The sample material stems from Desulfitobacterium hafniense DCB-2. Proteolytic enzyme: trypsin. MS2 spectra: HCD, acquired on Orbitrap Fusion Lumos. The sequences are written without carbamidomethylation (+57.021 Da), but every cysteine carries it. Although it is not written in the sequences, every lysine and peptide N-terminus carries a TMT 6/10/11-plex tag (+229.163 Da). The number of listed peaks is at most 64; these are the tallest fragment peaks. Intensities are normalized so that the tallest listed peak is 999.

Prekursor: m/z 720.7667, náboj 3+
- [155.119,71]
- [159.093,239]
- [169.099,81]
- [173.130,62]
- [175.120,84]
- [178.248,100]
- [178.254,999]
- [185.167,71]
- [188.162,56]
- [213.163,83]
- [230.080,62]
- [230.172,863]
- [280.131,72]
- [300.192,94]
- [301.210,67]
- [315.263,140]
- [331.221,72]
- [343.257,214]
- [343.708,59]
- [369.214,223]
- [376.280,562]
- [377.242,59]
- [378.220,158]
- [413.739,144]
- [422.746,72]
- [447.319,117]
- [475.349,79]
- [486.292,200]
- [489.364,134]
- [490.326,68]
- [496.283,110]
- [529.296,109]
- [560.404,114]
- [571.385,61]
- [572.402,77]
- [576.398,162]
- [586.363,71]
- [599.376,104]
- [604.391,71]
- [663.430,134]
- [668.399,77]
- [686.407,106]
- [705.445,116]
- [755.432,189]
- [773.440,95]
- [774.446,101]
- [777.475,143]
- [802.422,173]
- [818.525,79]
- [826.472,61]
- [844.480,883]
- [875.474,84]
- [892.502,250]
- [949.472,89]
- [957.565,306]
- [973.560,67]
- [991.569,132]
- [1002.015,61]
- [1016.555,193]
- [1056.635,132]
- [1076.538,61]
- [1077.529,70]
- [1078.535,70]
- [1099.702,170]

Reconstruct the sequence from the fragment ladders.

Precursor record: m/z 720.7667 | charge 3+ | neutral mass 2159.278 Da.

y ions in order from the C-terminus, measured from water plus a proton (19.018):
y1 376.280: +357.262 = K(+229.16)
y2 489.364: +113.084 = L/I
y3 576.398: +87.034 = S
y4 663.430: +87.032 = S
y5 777.475: +114.045 = N
y6 892.502: +115.027 = D
y7 991.569: +99.067 = V
End of the y ladder to MH+: 1168.72 = an unassigned stretch

Take a proton (1.007) as the start and read the b series from the N-terminus:
b1 301.210: +300.203 = A with the terminal +229.16
b3 486.292: +185.082 = a gap that may be A + N, or G + Q (this step gives no order)
b4 599.376: +113.084 = L/I
b5 686.407: +87.031 = S
b6 773.440: +87.033 = S
b7 844.480: +71.040 = A
b8 957.565: +113.085 = L/I
b9 1056.635: +99.070 = V

Joining the ladders at b 1056.635 and y 991.569: 113.09 = L/I

Putting the steps together: A<gap 185.082>LSSALVLVDNSSLK. This is not a full sequence. Read L as L or I.

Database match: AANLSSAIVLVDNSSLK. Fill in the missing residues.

185.082 = AN (calculated 185.080)
Its calculated mass is 2159.257 Da, and the precursor gives 2159.278.

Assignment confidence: 99%
Identified fragments: 376.280 -> y1 | 489.364 -> y2 | 576.398 -> y3 | 663.430 -> y4 | 777.475 -> y5 | 892.502 -> y6 | 991.569 -> y7 | 301.210 -> b1 | 486.292 -> b3 | 599.376 -> b4 | 686.407 -> b5 | 773.440 -> b6 | 844.480 -> b7 | 957.565 -> b8 | 1056.635 -> b9 | 875.474 -> y6-NH3 | 973.560 -> y7-H2O | 668.399 -> b5-H2O | 755.432 -> b6-H2O | 826.472 -> b7-H2O | 571.385 -> a4 | 230.172 -> whole tag